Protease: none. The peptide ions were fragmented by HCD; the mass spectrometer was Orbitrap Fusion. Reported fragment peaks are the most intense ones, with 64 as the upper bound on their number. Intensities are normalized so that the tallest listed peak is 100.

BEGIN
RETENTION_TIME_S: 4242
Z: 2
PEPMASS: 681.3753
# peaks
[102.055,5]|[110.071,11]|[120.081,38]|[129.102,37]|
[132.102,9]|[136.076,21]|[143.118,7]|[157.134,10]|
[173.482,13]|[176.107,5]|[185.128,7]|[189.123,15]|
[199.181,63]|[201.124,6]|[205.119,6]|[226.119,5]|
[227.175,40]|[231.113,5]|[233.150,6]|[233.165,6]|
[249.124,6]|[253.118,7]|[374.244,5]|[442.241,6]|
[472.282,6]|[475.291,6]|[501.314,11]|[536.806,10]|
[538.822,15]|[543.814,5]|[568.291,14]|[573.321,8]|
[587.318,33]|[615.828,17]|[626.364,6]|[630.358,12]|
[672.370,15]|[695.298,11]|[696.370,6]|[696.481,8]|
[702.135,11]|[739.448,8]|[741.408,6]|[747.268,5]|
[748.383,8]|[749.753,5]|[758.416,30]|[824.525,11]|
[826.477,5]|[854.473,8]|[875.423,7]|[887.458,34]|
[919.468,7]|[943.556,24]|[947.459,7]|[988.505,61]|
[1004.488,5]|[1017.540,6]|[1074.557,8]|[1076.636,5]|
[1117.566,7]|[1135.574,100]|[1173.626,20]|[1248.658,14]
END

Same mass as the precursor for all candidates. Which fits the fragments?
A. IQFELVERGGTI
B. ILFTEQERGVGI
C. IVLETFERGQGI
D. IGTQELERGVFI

Choice B (ILFTEQERGVGI). Totals of matched b and y ions: 4 for A, 18 for B, 6 for C and 3 for D.

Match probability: 0.99
Peak annotations: 102.06 imm. E, 120.08 imm. F, 132.10 y(1), 189.12 y(2), 199.18 a(2), 227.18 b(2), 231.11 FT-H2O internal, 249.12 FT internal, 374.24 b(3), 442.24 ERGV internal, 475.29 b(4), 501.31 y(5), 568.29 y(10)++, 587.32 b(10)++, 615.83 b(11)++, 630.36 y(6), 672.37 precursor-H2O++, 758.42 y(7), 887.46 y(8), 988.51 y(9), 1017.54 b(8), 1074.56 b(9), 1117.57 y(10)-H2O, 1135.57 y(10), 1173.63 b(10), 1248.66 y(11)